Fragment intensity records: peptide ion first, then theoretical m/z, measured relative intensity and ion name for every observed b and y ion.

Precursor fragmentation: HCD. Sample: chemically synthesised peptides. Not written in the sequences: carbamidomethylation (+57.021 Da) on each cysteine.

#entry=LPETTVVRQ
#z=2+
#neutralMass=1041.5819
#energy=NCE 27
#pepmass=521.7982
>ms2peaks
147.076   49% "y1"
211.144   11% "b2"
303.178   4% "y2"
340.187   6% "b3"
402.246   6% "y3"
441.234   3% "b4"
465.256   100% "y8^2"
501.314   7% "y4"
602.362   9% "y5"
703.410   24% "y6"
832.452   25% "y7"
929.505   14% "y8"
$$$$

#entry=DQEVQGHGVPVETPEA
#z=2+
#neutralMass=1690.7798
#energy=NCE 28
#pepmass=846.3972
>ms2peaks
219.098   4% "y2"
244.093   5% "b2"
316.150   100% "y3"
373.135   7% "b3"
417.198   20% "y4"
472.204   3% "b4"
524.246   2% "b10^2"
546.241   2% "y5"
573.781   1% "b11^2"
638.302   2% "b12^2"
688.826   4% "b13^2"
742.362   19% "y7"
794.343   5% "b7"
851.364   9% "b8"
950.433   56% "b9"
1047.485   1% "b10"
1092.532   2% "y11"
1146.554   11% "b11"
1220.591   1% "y12"
1275.596   14% "b12"
1376.644   23% "b13"
$$$$

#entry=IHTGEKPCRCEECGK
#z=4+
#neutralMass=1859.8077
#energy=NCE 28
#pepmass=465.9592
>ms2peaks
147.113   1% "y1"
204.134   1% "y2"
251.150   26% "b2"
352.198   2% "b3"
364.165   2% "y3"
399.160   11% "y9^3"
441.858   2% "y10^3"
493.208   1% "y4"
503.880   9% "y12^3"
537.562   100% "y13^3"
549.710   3% "y8^2"
572.241   4% "b14^3"
583.248   29% "y14^3"
598.236   37% "y9^2"
662.284   3% "y10^2"
726.805   2% "y11^2"
755.316   4% "y12^2"
805.840   2% "y13^2"
$$$$

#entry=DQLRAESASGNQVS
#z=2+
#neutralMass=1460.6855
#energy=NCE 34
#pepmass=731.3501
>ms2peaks
106.050   7% "y1"
205.118   22% "y2"
244.093   41% "b2"
333.177   3% "y3"
357.177   8% "b3"
400.698   5% "b7^2"
436.217   8% "b8^2"
447.220   1% "y4"
479.733   11% "b9^2"
508.244   5% "b10^2"
513.278   23% "b4"
565.265   27% "b11^2"
584.315   14% "b5"
629.295   97% "b12^2"
678.829   13% "b13^2"
713.358   63% "b6"
800.390   33% "b7"
871.427   100% "b8"
958.459   53% "b9"
1015.480   62% "b10"
1105.523   4% "y11"
1129.523   54% "b11"
1218.607   1% "y12"
1257.582   31% "b12"
$$$$

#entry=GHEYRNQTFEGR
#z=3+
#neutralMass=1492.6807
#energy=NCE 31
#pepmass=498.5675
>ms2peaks
175.119   3% "y1"
195.088   42% "b2"
232.140   15% "y2"
322.151   2% "b5^2"
324.130   6% "b3"
361.183   4% "y3"
379.172   1% "b6^2"
443.202   4% "b7^2"
493.726   3% "b8^2"
504.254   4% "y8^2"
508.251   9% "y4"
585.786   45% "y9^2"
609.299   8% "y5"
631.781   1% "b10^2"
650.307   100% "y10^2"
737.358   2% "y6"
851.401   4% "y7"
$$$$

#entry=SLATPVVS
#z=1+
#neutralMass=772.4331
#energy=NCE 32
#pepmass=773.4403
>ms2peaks
201.123   33% "b2"
205.118   20% "y2"
272.160   41% "b3"
304.187   4% "y3"
373.208   30% "b4"
401.239   100% "y4"
502.287   11% "y5"
569.329   9% "b6"
668.398   5% "b7"
$$$$

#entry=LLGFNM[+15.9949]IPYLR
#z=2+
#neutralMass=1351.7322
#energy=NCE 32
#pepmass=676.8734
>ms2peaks
175.119   12% "y1"
227.175   19% "b2"
284.197   15% "b3"
288.203   5% "y2"
451.266   4% "y3"
461.744   4% "y7^2"
535.279   3% "y8^2"
548.319   100% "y4"
563.789   1% "y9^2"
620.331   4% "y10^2"
661.403   23% "y5"
692.344   3% "b6"
808.439   11% "y6"
922.482   23% "y7"
1069.550   5% "y8"
1126.571   40% "y9"
1239.655   3% "y10"
$$$$

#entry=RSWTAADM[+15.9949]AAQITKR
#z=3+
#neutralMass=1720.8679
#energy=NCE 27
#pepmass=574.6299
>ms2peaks
175.119   33% "y1"
303.214   10% "y2"
323.206   10% "y5^2"
337.174   5% "b6^2"
358.724   29% "y6^2"
394.243   14% "y7^2"
394.688   19% "b7^2"
404.262   43% "y3"
430.220   5% "b3"
467.761   33% "y8^2"
468.206   71% "b8^2"
503.724   33% "b9^2"
517.346   52% "y4"
525.274   14% "y9^2"
531.267   19% "b4"
539.243   14% "b10^2"
560.793   14% "y10^2"
602.305   48% "b5"
645.404   100% "y5"
673.342   38% "b6"
716.441   71% "y6"
787.478   48% "y7"
788.369   81% "b7"
934.514   5% "y8"
935.404   24% "b8"
1006.441   14% "b9"
1077.478   14% "b10"
1205.537   10% "b11"
$$$$

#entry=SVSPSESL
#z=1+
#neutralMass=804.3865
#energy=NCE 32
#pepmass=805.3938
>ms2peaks
132.102   5% "y1"
187.108   9% "b2"
219.134   12% "y2"
274.140   6% "b3"
348.177   5% "y3"
371.193   3% "b4"
435.209   8% "y4"
532.261   100% "y5"
587.267   5% "b6"
619.293   28% "y6"
674.299   4% "b7"
$$$$

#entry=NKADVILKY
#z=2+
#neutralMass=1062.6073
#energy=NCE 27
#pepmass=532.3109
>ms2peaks
182.081   75% "y1"
243.145   27% "b2"
310.176   75% "y2"
314.182   15% "b3"
321.184   3% "b6^2"
423.260   22% "y3"
429.209   13% "b4"
475.289   17% "y8^2"
528.278   22% "b5"
536.344   12% "y4"
635.413   10% "y5"
641.362   62% "b6"
750.440   24% "y6"
754.446   100% "b7"
821.477   84% "y7"
$$$$